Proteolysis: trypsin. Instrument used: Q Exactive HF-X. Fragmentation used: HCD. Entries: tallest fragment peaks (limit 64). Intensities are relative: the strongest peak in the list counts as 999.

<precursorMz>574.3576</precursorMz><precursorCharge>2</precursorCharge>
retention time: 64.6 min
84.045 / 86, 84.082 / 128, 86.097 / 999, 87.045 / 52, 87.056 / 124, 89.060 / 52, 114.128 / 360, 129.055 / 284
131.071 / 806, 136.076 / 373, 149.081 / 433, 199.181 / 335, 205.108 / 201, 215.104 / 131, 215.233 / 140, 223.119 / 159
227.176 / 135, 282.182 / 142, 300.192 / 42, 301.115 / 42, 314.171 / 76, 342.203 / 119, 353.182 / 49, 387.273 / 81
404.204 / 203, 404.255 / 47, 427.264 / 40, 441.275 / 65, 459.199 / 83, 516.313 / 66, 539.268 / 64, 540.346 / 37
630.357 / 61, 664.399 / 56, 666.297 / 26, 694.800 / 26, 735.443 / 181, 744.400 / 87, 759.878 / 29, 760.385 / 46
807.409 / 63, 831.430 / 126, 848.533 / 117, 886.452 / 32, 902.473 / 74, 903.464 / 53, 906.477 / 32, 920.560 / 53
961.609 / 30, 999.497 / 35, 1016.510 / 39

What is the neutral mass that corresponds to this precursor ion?
Neutral mass = 2 × (m/z − 1.00728) = 1146.701 Da.

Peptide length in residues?
Residues: 10.

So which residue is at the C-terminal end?
K, that is, lysine.

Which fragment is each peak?
| m/z | ion |
|---|---|
| 404.255 | y(3) |
| 664.399 | y(5) |
| 735.443 | y(6) |
| 848.533 | y(7) |
| 961.609 | y(8) |
| 300.192 | b(3) |
| 516.313 | y(9)-NH3++ |
| 282.182 | b(3)-H2O |
| 84.045 | imm. E-H2O |
| 84.082 | imm. K-NH3 |
| 86.097 | imm. L/I |

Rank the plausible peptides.
1. VSLLALFKEK, very high

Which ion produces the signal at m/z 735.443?
Peak m/z 735.443 -> y(6): the last 6 residues (ALFKEK), charge 1+.

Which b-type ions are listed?
b3.